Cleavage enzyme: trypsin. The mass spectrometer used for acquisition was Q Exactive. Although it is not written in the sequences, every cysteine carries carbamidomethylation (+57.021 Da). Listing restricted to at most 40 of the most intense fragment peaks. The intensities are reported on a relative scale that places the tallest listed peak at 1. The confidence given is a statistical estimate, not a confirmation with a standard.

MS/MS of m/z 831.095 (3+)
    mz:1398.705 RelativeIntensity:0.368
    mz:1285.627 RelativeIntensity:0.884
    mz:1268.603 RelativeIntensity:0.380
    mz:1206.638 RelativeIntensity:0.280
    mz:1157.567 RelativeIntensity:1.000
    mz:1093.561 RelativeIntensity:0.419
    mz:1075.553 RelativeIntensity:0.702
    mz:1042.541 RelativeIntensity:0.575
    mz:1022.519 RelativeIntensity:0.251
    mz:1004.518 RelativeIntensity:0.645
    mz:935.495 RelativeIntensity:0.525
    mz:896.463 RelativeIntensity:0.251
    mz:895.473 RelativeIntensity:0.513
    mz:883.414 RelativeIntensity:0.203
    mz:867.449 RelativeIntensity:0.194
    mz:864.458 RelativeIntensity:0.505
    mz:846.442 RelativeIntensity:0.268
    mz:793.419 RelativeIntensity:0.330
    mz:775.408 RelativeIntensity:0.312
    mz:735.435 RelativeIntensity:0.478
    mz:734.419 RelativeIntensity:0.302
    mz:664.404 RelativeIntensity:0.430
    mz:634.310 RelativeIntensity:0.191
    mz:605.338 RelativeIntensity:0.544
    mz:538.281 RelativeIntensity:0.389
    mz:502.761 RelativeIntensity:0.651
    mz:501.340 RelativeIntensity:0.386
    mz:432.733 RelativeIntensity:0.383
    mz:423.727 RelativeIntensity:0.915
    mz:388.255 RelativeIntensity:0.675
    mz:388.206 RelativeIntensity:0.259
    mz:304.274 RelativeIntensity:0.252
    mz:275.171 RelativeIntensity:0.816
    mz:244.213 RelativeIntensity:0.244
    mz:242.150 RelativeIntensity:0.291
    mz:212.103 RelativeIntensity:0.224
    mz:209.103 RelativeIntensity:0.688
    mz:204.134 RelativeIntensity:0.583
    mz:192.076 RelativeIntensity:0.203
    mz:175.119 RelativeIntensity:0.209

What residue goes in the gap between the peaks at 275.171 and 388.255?
Subtraction gives 113.084, which matches the residue mass of leucine or isoleucine (L/I) (113.084).

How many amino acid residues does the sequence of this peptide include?
A total of 24 residues.

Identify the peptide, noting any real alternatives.
AHPSLVSTAASALQDFCAYLLAGK
Posterior probability: 0.99

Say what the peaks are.
- 204.134: y2
- 209.103: b2
- 242.150: int(LQ)
- 275.171: y3
- 388.206: b8-H2O 2+
- 388.255: y4
- 423.727: b9-H2O 2+
- 432.733: b9 2+
- 501.340: y5
- 502.761: b11-H2O 2+
- 538.281: b12-H2O 2+
- 605.338: b6
- 634.310: y11-H2O 2+
- 664.404: y6
- 735.435: y7
- 775.408: b8-H2O
- 793.419: b8
- 846.442: b9-H2O
- 864.458: b9
- 895.473: y8
- 935.495: b10
- 1004.518: b11-H2O
- 1022.519: b11
- 1042.541: y9
- 1075.553: b12-H2O
- 1093.561: b12
- 1157.567: y10
- 1206.638: b13
- 1268.603: y11-NH3
- 1285.627: y11
- 1398.705: y12

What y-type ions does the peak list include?
y2, y3, y4, y5, y6, y7, y8, y9, y10, y11 and y12.

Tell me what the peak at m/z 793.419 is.
m/z 793.419 is identified as b8, representing the first 8 residues (AHPSLVST), charge 1+.

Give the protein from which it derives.
Putative GCN1 (TGGT1_231480, S7WJ42), residues 1456 to 1479.